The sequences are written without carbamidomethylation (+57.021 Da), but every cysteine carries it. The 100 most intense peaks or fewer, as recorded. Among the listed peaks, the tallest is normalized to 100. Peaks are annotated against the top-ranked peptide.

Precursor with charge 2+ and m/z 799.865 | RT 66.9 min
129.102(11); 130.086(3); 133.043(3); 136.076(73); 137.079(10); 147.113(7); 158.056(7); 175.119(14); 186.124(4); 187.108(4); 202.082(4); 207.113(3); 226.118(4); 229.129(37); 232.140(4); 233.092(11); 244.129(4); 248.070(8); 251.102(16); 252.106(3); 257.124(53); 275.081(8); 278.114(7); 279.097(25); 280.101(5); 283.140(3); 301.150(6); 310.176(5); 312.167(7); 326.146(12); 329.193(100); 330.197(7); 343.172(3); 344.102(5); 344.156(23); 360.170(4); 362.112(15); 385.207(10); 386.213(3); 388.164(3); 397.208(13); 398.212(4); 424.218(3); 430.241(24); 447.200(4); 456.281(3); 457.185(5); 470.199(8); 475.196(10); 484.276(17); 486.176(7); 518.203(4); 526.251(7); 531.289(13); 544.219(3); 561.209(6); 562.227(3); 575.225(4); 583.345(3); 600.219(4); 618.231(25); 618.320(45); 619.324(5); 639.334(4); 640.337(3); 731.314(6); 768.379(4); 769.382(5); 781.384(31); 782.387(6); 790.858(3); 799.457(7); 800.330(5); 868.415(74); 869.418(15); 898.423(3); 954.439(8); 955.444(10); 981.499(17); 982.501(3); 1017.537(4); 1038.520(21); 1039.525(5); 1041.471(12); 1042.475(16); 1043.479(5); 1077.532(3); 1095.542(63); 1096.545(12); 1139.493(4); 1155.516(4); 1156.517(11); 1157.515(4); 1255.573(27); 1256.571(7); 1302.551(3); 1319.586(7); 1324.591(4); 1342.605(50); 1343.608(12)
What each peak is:
- 175.119: y(1)
- 232.140: y(2)
- 329.193: y(3)
- 430.241: y(4)
- 531.289: y(5)
- 618.320: y(6)
- 781.384: y(7)
- 868.415: y(8)
- 981.499: y(9)
- 1038.520: y(10)
- 1095.542: y(11)
- 1255.573: y(12)
- 1342.605: y(13)
- 158.056: b(2)
- 257.124: b(3)
- 344.156: b(4)
- 561.209: b(6)
- 618.231: b(7)
- 731.314: b(8)
- 312.167: y(3)-17
- 1077.532: y(11)-18
- 1324.591: y(13)-18
- 326.146: b(4)-18
- 486.176: b(5)-18
- 600.219: b(7)-18
- 229.129: a(3)
- 790.858: precursor-18(2+)
- 187.108: internal VS
- 226.118: internal GVS-18
- 233.092: internal SY-18
- 244.129: internal GVS
- 248.070: internal SC
- 251.102: internal SY
- 275.081: internal CGG
- 362.112: internal SCGG
- 388.164: internal CGGL
- 133.043: immonium C(cam)
- 136.076: immonium Y
- 137.079: immonium Y isotope
- 252.106: internal SY isotope
- 330.197: y(3) isotope
- 619.324: y(6) isotope
- 782.387: y(7) isotope
- 869.418: y(8) isotope
- 982.501: y(9) isotope
- 1039.525: y(10) isotope
- 1096.545: y(11) isotope
- 1256.571: y(12) isotope
- 1343.608: y(13) isotope
Proposed peptide: (carb)-GGVSCGGLSYSTTPGR - fairly high
Elemental formula: C64H103N21O25S | Theoretical neutral mass: 1597.7155 Da | Cleavages seen: 14 of 15 | Protein match: Keratin, type II cuticular Hb5 (KRT85, P78386) | Precursor neutral mass: 1597.715 Da | Order taken from the database: G1-G2

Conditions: Source organism: Homo sapiens. Conditions of this sample: strain: LX-2; material: hepatic stellate cells (live-cell labeling); comparison: 20 µM DP-PT probe versus 20 µM DP-PT probe plus 100 µM DP. The protease used was trypsin. Note that the data were acquired on Q Exactive with HCD fragmentation.